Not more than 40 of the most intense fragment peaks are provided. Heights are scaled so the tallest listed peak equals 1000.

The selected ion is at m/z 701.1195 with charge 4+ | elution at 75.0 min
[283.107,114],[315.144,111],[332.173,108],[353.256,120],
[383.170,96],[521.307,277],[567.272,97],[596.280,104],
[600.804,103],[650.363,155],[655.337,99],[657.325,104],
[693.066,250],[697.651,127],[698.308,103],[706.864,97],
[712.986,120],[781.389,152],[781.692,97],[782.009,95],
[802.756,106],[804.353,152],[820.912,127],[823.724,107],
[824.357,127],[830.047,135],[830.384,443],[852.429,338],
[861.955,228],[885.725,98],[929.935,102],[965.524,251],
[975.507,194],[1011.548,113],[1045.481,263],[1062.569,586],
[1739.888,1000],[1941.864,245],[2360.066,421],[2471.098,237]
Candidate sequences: {"EVVAGHDGTWVAHPALVPIAMEIFNK": 0.90}
Chemical formula: C129H197N33O35S
Precursor error: +4.2 ppm
Cleavages seen: 7 of 25
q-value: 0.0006
Source protein: Malate synthase (MS1, Q6X898)
Organism: Chlamydomonas reinhardtii
Precursor neutral mass: 2800.449 Da
Residues whose order the peaks leave open: E1-L16, I23-K26
Ion assignments:
- 521.31: y4
- 567.27: b11-H2O++
- 650.36: y5
- 781.39: y6
- 820.91: b16++
- 852.43: y7
- 965.52: y8
- 975.51: b19++
- 1062.57: y9
- 1739.89: b17

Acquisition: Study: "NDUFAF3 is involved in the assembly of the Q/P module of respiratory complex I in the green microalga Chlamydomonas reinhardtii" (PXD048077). Organism: Chlamydomonas reinhardtii. Sample details: material: purified mitochondria; extract: immunoprecipitation eluate. Digestion was done with trypsin. Measured on Q Exactive.